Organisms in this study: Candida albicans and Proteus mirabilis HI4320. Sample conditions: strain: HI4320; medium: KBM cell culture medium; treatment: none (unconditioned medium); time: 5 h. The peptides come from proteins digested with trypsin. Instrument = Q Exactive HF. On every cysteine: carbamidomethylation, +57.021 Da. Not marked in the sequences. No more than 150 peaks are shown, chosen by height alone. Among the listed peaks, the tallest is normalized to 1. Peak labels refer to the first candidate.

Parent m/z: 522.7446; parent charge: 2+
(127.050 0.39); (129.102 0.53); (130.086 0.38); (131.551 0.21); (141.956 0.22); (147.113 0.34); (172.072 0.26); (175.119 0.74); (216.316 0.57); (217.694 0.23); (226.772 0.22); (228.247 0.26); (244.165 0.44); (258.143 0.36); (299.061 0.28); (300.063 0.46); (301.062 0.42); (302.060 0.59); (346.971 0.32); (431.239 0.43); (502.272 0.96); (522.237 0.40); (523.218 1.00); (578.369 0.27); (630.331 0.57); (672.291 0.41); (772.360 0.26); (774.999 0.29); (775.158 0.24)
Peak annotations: 175.119: y1; 431.239: y4; 502.272: y5; 630.331: y6; 172.072: b2
Peptide: GNDQQANAAR (high)
Formula: C39H65N17O17
Precursor mass error: +0.2 ppm
Bonds covered: 5 of 9
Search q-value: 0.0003
From protein: Stringent starvation protein A (sspA, B4EXM1)
Residues: 120-129
Species: Proteus mirabilis